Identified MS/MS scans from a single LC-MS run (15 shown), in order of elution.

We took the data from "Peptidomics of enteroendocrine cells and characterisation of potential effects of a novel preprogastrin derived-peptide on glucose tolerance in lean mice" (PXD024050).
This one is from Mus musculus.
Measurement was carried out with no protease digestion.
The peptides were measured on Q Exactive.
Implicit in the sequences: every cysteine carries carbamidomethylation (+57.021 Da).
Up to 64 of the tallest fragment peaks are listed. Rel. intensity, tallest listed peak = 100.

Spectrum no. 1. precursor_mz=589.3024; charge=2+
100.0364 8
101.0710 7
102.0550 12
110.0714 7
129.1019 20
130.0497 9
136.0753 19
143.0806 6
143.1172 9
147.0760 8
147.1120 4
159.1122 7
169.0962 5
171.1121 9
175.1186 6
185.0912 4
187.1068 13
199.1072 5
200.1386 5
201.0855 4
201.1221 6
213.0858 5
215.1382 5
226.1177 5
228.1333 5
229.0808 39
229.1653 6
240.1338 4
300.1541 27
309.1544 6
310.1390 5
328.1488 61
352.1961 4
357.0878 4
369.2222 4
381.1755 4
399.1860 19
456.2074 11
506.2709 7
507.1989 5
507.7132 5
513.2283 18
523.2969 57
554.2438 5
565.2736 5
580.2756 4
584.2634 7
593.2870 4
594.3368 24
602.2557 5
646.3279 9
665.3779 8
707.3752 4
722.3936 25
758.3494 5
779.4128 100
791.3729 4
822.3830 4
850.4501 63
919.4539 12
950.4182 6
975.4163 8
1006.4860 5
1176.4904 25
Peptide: (ac)-GEVAGGAAPGPPR [99%]
From protein: Rho guanine nucleotide exchange factor 1 (Arhgef1, Q61210)
Observed mass: 1176.590 Da
Peak assignments:
779.4128: y9
850.4501: y10
328.1488: b3
523.2969: y5
229.0808: b2
300.1541: a3
722.3936: y8
594.3368: y6
399.1860: b4
513.2283: b6
102.0550: imm(E)
456.2074: b5
171.1121: int. VA
143.1172: int. VA-CO
506.2709: y5-NH3
584.2634: b7
143.0806: int. AA
175.1186: y1
310.1390: b3-H2O
226.1177: int. APG
169.0962: int. AP
228.1333: int. VAG
240.1338: int. AAP
352.1961: y3-NH3
381.1755: b4-H2O
201.0855: a2
791.3729: b10-H2O
369.2222: y3

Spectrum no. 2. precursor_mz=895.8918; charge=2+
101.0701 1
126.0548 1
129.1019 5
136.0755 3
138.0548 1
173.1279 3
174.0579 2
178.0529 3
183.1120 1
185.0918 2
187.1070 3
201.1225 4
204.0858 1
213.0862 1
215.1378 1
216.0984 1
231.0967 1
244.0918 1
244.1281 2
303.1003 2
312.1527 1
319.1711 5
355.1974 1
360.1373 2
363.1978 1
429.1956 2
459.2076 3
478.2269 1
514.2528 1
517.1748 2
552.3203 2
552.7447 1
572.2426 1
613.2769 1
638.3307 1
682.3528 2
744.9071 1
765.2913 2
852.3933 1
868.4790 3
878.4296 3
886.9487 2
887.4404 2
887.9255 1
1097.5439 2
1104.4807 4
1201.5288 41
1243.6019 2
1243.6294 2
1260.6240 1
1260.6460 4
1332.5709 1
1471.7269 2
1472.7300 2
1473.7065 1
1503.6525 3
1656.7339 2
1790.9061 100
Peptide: VTEEMPPLEGDDDTSR [90%]
From protein: Heat shock protein HSP 90-alpha (Hsp90aa1, P07901)
Observed mass: 1789.769 Da
Peak assignments:
1201.5288: y11
1104.4807: y10
201.1225: b2
459.2076: b4
173.1279: a2
765.2913: y7
360.1373: int. TEE
312.1527: b3-H2O
1332.5709: y12
572.2426: b5-H2O
183.1120: b2-H2O
478.2269: y4
363.1978: y3
552.7447: y10^2

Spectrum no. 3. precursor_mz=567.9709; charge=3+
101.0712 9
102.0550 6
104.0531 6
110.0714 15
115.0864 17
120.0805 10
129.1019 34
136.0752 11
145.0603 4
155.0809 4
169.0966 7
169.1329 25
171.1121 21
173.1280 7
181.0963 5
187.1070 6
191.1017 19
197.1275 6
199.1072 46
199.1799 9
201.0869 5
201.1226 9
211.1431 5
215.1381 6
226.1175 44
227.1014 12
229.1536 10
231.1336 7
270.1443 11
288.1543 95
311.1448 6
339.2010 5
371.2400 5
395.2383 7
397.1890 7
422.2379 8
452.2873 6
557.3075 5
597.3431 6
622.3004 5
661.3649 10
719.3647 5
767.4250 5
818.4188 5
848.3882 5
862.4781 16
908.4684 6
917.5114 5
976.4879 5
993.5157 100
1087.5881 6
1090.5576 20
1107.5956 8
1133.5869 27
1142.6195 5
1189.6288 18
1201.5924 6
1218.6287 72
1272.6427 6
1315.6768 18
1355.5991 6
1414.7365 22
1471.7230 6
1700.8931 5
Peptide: KGGKPEPPAMPQPVPTA [99%]
From protein: Small ribosomal subunit protein uS3 (Rps3, P62908)
Observed mass: 1700.891 Da
Peak assignments:
993.5157: b10
288.1543: y3
1218.6287: b12
199.1072: int. PT
226.1175: b3-NH3
169.1329: int. PV-CO
1414.7365: b14
171.1121: int. PT-CO
1090.5576: b11
191.1017: y2
1315.6768: b13
862.4781: b9
227.1014: int. PE
270.1443: y3-H2O
101.0712: imm(Q)
422.2379: int. PQPV
397.1890: int. PPAM
169.0966: b2-NH3
102.0550: imm(E)
104.0531: imm(M)
197.1275: int. PV
597.3431: b6
1201.5924: b12-NH3
622.3004: int. PPAMPQ
371.2400: b4
976.4879: b10-NH3
181.0963: int. PT-H2O

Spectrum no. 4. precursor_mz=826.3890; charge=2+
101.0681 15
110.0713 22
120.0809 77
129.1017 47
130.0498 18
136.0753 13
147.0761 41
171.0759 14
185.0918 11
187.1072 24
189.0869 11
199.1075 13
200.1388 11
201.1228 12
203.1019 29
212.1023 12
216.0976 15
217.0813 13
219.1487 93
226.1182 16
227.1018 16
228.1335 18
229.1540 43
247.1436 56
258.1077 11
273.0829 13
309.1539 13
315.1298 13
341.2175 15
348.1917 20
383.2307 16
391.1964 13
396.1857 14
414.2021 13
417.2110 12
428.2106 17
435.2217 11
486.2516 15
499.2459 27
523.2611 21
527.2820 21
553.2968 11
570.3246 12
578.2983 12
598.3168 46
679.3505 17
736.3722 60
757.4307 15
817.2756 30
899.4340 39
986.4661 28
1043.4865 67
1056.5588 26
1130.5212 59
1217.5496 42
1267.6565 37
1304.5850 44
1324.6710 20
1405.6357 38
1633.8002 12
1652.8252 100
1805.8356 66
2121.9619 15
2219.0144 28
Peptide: FVTSSSGSYGGVRGGSF [99%]
From protein: Keratin, type I cytoskeletal 19 (Krt19, P19001)
Observed mass: 1650.763 Da
Peak assignments:
219.1487: a2
120.0809: imm(F)
1043.4865: y11
736.3722: y8
1130.5212: y12
247.1436: b2
1304.5850: y14
1217.5496: y13
899.4340: y9
1405.6357: y15
986.4661: y10
523.2611: y5
348.1917: b3
679.3505: y7
171.0759: int. TS-H2O
136.0753: imm(Y)
417.2110: b4-H2O
201.1228: int. VT
189.0869: int. TS
435.2217: b4

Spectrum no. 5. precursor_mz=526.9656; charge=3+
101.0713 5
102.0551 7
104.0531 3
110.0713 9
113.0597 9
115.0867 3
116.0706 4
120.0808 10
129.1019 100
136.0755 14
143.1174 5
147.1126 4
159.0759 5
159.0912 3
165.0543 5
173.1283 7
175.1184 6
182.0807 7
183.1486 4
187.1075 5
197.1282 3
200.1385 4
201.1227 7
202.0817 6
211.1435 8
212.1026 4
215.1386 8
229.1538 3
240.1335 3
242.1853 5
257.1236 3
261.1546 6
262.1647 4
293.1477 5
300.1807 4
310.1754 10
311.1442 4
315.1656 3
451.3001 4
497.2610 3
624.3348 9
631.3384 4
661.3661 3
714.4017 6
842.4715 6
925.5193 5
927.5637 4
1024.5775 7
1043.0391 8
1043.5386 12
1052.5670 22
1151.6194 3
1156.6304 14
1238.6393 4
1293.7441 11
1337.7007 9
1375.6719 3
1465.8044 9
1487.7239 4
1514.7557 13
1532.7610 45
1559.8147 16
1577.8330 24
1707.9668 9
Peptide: IKKTQDQISNIKY [99%]
From protein: LIM and SH3 domain protein 1 (Lasp1, Q61792)
Observed mass: 1577.875 Da
Peak assignments:
136.0755: imm(Y)
1156.6304: b10
310.1754: y2
1337.7007: y11
624.3348: y5
1465.8044: y12
182.0807: y1
1024.5775: b9-H2O
842.4715: b7
242.1853: b2
101.0713: imm(Q)
293.1477: y2-NH3

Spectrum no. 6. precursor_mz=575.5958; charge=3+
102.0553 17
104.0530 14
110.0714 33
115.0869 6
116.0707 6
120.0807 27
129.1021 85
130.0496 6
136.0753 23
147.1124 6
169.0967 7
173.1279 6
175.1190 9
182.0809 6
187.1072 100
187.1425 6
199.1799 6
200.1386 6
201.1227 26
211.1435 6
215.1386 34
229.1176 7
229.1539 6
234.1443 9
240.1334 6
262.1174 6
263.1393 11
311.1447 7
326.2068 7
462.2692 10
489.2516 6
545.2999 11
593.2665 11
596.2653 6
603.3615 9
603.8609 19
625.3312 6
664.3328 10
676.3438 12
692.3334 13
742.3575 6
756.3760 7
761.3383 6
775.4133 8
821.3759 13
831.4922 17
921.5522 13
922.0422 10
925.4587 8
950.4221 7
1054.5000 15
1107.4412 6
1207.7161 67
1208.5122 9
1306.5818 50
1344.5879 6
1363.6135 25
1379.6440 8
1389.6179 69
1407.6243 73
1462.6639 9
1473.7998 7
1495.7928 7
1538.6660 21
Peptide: KAHCLSEVEHDTMPA [90%]
From protein: Albumin (Alb, P07724)
Observed mass: 1723.766 Da
Peak assignments:
187.1072: y2
1407.6243: b12
1389.6179: b12-H2O
1306.5818: b11
110.0714: imm(H)
1538.6660: b13
102.0553: imm(E)
1054.5000: b9
104.0530: imm(M)
925.4587: b8
169.0967: y2-H2O
200.1386: b2

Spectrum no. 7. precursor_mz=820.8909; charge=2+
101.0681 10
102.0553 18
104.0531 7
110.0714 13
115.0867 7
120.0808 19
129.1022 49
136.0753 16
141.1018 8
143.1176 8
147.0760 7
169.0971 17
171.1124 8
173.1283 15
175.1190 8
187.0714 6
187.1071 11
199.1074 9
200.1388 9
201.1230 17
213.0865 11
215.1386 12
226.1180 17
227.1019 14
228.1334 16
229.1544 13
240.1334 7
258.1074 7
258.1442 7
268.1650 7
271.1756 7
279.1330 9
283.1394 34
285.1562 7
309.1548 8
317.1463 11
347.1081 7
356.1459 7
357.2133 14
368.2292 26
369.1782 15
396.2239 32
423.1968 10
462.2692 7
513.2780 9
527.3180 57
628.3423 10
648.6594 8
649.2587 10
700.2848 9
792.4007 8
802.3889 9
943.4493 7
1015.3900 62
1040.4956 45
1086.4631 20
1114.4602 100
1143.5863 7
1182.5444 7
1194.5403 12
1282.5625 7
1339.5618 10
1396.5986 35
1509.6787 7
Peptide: SPDREDGEEVPAGGIL [90%]
From protein: Synemin (Synm, Q70IV5)
Observed mass: 1639.767 Da
Peak assignments:
1114.4602: b10
1015.3900: b9
527.3180: y6
1396.5986: b14
283.1394: int. PAGG
396.2239: int. PAGGI
1086.4631: a10
102.0553: imm(E)
226.1180: int. PAG
228.1334: int. GGI
1339.5618: b13
700.2848: b6
268.1650: int. VPA
1509.6787: b15
1282.5625: b12

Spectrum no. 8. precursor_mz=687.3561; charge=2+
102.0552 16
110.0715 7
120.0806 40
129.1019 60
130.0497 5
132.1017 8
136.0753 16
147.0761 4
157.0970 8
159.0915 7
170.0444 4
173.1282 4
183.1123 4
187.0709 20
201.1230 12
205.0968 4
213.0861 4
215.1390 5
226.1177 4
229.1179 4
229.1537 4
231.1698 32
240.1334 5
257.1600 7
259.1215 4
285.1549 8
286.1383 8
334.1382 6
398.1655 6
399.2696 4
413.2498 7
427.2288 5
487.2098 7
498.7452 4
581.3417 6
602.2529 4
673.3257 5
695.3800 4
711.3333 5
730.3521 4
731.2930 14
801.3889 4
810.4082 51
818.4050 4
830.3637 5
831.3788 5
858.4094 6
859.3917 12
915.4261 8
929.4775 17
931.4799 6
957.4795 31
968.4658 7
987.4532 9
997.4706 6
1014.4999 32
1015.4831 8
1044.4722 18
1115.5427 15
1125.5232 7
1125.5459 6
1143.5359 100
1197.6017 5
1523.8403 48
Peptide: VGGAKPAGGDFGEVL [99%]
From protein: Tumor protein D52 (Tpd52, Q62393)
Observed mass: 1372.698 Da
Peak assignments:
1143.5359: b13
129.1019: a2
810.4082: b10
120.0806: imm(F)
231.1698: y2
1014.4999: b12
957.4795: b11
187.0709: int. GE
929.4775: a11
102.0552: imm(E)
1115.5427: a13
201.1230: int. EV-CO
285.1549: b4
157.0970: b2
286.1383: int. GEV
132.1017: y1
413.2498: b5
1125.5232: b13-H2O
257.1600: a4
398.1655: int. PAGGD
334.1382: int. FGE
997.4706: b12-NH3
581.3417: b7
205.0968: int. FG
229.1179: int. EV
695.3800: b9
226.1177: int. PAG
498.7452: b12-H2O^2

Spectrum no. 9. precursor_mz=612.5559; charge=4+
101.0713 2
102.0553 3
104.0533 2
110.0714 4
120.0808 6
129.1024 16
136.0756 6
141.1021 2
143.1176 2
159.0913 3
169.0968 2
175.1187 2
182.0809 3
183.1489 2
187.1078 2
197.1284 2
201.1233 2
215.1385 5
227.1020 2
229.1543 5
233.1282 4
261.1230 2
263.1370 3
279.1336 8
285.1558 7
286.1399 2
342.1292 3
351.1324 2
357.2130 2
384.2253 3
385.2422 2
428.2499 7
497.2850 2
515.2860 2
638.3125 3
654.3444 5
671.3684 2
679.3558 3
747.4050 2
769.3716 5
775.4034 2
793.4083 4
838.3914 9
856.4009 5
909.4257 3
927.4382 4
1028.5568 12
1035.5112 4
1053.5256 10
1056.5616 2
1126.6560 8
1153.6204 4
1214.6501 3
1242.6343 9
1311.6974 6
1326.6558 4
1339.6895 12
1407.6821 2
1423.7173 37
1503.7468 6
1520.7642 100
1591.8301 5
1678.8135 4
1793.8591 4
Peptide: KVEAPEDSAPPGQKTRKEMWY [90%]
From protein: Mitotic interactor and substrate of PLK1 (Misp, Q9D279)
Observed mass: 2446.194 Da
Peak assignments:
1520.7642: y12
1423.7173: y11
838.3914: b8-H2O
428.2499: b4
1503.7468: y12-NH3
136.0756: imm(Y)
654.3444: b6
769.3716: b7
856.4009: b8
1326.6558: y10
1793.8591: y15
927.4382: b9
159.0913: imm(W)
342.1292: int. PED
102.0553: imm(E)
182.0809: y1
909.4257: b9-H2O
357.2130: b3
227.1020: int. PE
141.1021: int. AP-CO
101.0713: imm(Q)
104.0533: imm(M)
169.0968: int. AP

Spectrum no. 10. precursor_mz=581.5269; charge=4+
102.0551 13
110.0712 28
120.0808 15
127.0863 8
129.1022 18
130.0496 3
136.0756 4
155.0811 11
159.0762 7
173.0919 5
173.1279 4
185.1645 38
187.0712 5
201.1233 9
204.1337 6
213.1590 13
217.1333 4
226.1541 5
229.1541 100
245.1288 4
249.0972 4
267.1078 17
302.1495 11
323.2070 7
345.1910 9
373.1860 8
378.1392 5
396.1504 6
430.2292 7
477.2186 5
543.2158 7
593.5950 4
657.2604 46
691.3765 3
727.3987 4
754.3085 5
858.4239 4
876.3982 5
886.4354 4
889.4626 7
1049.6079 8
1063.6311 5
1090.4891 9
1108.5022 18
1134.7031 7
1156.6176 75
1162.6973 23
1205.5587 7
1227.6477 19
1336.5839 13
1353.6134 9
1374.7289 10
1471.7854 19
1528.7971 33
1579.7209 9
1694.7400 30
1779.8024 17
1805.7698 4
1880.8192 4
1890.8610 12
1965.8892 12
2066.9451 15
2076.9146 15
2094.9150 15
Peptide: HEEFNPPKEPMKDDITGEPL [99%]
From protein: Adenylate kinase 2, mitochondrial (Ak2, Q9WTP6)
Observed mass: 2322.078 Da
Peak assignments:
229.1541: y2
657.2604: b5
1694.7400: b14
110.0712: imm(H)
1108.5022: b9
267.1078: b2
2094.9150: b18
2066.9451: a18
2076.9146: b18-H2O
120.0808: imm(F)
1336.5839: b11
102.0551: imm(E)
1965.8892: b17
1890.8610: b16-H2O
1090.4891: b9-H2O
1579.7209: b13
1205.5587: b10
323.2070: int. PPK
159.0762: int. TG
543.2158: b4
396.1504: b3
378.1392: b3-H2O
187.0712: int. GE
754.3085: b6
226.1541: int. PK
249.0972: b2-H2O
Probable co-eluting peptide: LVGPFAPGITEKTPEGK/3 at m/z 580.99, with y2 204.1337, b2 213.1590, y4 430.2292, y8 889.4626, y11 1156.6176, y12 1227.6477, y13 1374.7289, y15 1528.7971

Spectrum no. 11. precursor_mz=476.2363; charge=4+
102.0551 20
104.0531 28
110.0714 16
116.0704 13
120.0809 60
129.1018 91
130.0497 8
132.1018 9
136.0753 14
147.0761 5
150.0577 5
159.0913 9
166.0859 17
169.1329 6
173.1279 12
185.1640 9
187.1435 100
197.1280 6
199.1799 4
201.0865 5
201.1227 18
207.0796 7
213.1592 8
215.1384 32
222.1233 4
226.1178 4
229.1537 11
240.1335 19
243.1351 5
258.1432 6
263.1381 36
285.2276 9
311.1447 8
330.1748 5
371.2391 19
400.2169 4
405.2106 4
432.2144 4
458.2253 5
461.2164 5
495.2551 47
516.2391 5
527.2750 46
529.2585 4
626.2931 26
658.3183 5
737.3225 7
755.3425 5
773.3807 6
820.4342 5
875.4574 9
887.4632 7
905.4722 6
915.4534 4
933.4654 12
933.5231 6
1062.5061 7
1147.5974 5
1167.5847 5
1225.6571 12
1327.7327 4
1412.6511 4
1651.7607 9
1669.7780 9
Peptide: TIEKFEKEAAEMGKGSF [90%]
Observed mass: 1900.916 Da
Peak assignments:
187.1435: a2
120.0809: imm(F)
495.2551: y5
215.1384: b2
104.0531: imm(M)
626.2931: y6
102.0551: imm(E)
166.0859: y1
1669.7780: y15-H2O
737.3225: y7-H2O
197.1280: b2-H2O
755.3425: y7
330.1748: int. GKGS
1147.5974: b10
458.2253: int. EKEA
1412.6511: y13-H2O
405.2106: int. EKF
400.2169: int. KEAA

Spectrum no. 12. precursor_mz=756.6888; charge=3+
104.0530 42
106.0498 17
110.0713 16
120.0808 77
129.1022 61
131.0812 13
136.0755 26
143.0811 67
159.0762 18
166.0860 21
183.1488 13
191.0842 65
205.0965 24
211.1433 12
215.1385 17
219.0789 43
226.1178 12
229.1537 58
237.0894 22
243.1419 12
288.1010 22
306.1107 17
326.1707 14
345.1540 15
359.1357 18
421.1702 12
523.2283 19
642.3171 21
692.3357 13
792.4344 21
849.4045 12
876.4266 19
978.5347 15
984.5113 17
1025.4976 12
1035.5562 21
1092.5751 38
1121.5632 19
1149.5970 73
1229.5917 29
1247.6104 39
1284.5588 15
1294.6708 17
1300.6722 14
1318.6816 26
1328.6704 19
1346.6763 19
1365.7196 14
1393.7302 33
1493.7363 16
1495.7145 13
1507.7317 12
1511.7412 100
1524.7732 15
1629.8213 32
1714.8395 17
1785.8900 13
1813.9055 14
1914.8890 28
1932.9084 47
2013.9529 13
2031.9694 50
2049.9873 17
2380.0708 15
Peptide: SMSAFDPLKNQDEINKNVMS [90%]
From protein: TFG protein (Tfg, Q9Z1A1)
Observed mass: 2267.045 Da
Peak assignments:
120.0808: imm(F)
191.0842: a2
2031.9694: b18
1932.9084: b17
219.0789: b2
104.0530: imm(M)
1629.8213: y14
1914.8890: b17-H2O
288.1010: b3-H2O
237.0894: y2
359.1357: b4-H2O
106.0498: y1
2049.9873: y18
306.1107: b3
326.1707: int. DPL
692.3357: y6
2013.9529: b18-H2O
1025.4976: y18^2
421.1702: int. SAFD
Probable co-eluting peptide: FGGTGGGSVRIGSGGVF/2 at m/z 756.39, with y1 166.0860, b2 205.0965, y8 792.4344, b10 876.4266, y10 978.5347, y11 1035.5562, y12 1092.5751, y13 1149.5970, b15 1247.6104, b16 1346.6763

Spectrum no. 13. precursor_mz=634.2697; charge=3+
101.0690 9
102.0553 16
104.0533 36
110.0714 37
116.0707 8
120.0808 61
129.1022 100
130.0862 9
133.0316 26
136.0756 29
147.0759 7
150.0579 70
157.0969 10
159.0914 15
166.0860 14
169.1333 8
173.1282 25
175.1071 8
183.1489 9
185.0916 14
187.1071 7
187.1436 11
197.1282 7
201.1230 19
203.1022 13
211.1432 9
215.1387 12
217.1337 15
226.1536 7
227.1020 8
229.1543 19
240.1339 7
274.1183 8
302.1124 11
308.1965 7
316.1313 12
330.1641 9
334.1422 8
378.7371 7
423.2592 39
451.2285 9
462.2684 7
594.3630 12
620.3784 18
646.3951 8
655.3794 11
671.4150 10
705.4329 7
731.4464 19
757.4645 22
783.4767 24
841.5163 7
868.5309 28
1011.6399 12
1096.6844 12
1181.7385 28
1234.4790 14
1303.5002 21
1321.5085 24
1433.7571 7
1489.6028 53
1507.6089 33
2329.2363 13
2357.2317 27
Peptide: TTMMKEEMDHSVSPFM [90%]
From protein: Sulfotransferase 1 family member D1 (Sult1d1, Q3UZZ6)
Observed mass: 1899.787 Da
Peak assignments:
150.0579: y1
120.0808: imm(F)
1489.6028: b13-H2O
110.0714: imm(H)
104.0533: imm(M)
1507.6089: b13
1321.5085: b11
1303.5002: b11-H2O
102.0553: imm(E)
185.0916: b2-H2O
1234.4790: b10
203.1022: b2
316.1313: b3-H2O
334.1422: b3
175.1071: a2

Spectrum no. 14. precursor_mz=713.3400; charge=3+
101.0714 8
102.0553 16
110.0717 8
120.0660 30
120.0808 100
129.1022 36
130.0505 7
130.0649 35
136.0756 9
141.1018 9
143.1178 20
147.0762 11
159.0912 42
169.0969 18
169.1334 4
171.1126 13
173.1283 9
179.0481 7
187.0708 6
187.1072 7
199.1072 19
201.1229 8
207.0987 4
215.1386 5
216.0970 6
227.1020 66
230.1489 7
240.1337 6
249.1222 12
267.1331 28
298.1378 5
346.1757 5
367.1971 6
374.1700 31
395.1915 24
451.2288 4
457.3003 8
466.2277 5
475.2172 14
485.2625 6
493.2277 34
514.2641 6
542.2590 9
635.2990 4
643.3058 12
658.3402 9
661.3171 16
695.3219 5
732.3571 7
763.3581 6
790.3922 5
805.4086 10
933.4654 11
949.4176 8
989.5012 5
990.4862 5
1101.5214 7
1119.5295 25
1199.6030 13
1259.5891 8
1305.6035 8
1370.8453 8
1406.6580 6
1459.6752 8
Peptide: AVTKEEFQGEWTAPAPEFT [99%]
From protein: Small ribosomal subunit protein uS2 (Rpsa, P14206)
Observed mass: 2136.998 Da
Peak assignments:
120.0808: imm(F)
227.1020: int. PE
159.0912: imm(W)
493.2277: y4
374.1700: int. PEF
120.0660: y1
267.1331: y2
1119.5295: b10
395.1915: int. PAPE
143.1178: a2
199.1072: int. PE-CO
169.0969: int. AP
661.3171: y6
102.0553: y1-H2O
475.2172: y4-H2O
171.1126: b2
643.3058: y6-H2O
249.1222: y2-H2O
933.4654: b8
805.4086: b7
141.1018: int. AP-CO
658.3402: b6
542.2590: int. PAPEF
173.1283: int. VT-CO
1305.6035: b11
101.0714: imm(Q)
1459.6752: b13-H2O
201.1229: int. VT
732.3571: y7
230.1489: int. TK
1101.5214: b10-H2O
240.1337: int. APA
1406.6580: b12
187.0708: int. GE
695.3219: b12-NH3^2
990.4862: b9
298.1378: int. APE

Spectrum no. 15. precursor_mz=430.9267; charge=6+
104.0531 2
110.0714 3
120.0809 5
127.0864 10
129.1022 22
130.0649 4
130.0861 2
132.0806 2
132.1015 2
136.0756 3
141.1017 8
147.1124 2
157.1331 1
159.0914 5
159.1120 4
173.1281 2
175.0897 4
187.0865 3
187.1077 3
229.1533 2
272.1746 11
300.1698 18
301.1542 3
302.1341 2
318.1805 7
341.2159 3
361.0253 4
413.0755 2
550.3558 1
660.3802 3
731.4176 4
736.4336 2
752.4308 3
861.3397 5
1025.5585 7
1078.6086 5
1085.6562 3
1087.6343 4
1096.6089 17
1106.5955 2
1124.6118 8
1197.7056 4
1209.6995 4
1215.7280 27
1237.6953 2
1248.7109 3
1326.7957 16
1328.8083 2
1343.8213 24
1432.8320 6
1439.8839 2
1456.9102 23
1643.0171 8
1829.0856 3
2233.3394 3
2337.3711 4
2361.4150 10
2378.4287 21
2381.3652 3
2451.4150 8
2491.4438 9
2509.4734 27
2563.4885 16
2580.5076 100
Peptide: AMKRHKWSVLKSRKLAYRPPK [99%]
From protein: Cytochrome c1, heme protein, mitochondrial (Cyc1, Q9D0M3)
Observed mass: 2579.517 Da
Peak assignments:
2580.5076: prec
1215.7280: y10
2509.4734: y20
1343.8213: y11
1456.9102: y12
129.1022: y1-H2O
2378.4287: y19
1096.6089: a9
1326.7957: y11-NH3
2361.4150: y19-NH3
2491.4438: y20-H2O
1643.0171: y14
1124.6118: b9
159.0914: imm(W)
1209.6995: a10
2337.3711: b19
159.1120: int. SV-CO
175.0897: a2
731.4176: y6
1829.0856: y15
341.2159: y3
660.3802: y5
136.0756: imm(Y)
752.4308: b6
110.0714: imm(H)
187.1077: int. SV
1237.6953: b10
104.0531: imm(M)
130.0861: y1-NH3
1106.5955: b9-H2O
1439.8839: y12-NH3
147.1124: y1
550.3558: int. KRHK